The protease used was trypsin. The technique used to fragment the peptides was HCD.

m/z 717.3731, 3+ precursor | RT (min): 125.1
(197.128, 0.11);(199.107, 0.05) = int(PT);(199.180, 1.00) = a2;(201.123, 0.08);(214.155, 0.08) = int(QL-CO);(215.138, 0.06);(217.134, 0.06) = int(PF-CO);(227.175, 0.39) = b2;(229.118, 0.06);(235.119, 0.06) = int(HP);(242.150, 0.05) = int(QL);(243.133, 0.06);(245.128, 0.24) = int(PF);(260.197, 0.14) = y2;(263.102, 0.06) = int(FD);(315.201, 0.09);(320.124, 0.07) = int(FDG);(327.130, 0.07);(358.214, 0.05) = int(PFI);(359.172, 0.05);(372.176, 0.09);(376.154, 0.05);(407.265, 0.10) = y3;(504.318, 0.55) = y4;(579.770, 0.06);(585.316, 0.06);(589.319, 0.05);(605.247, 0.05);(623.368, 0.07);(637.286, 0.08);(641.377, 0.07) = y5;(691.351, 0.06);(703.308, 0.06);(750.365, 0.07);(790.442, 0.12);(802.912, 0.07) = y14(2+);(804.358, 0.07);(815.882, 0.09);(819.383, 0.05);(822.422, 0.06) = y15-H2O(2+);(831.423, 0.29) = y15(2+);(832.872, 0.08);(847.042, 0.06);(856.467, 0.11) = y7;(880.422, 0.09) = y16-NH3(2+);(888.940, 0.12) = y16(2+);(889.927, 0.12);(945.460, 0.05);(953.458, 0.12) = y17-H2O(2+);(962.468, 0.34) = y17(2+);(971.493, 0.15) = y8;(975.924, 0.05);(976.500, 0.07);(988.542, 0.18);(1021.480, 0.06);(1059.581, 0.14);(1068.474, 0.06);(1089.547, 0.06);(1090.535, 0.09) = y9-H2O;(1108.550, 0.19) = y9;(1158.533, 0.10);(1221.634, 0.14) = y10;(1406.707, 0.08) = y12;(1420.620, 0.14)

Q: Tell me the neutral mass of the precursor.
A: Evaluating 3 × (m/z − 1.00728) gives 2149.097 Da.

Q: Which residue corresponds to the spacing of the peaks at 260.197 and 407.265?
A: Taking the difference yields 147.068, in agreement with phenylalanine (F), residue mass 147.068.

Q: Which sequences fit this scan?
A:
  IIFDGPTGQLHDSQHPFIK (confidence 0.99)

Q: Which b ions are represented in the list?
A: b2.

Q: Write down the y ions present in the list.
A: y2, y3, y4, y5, y7, y8, y9, y10, y12, y14, y15, y16 and y17.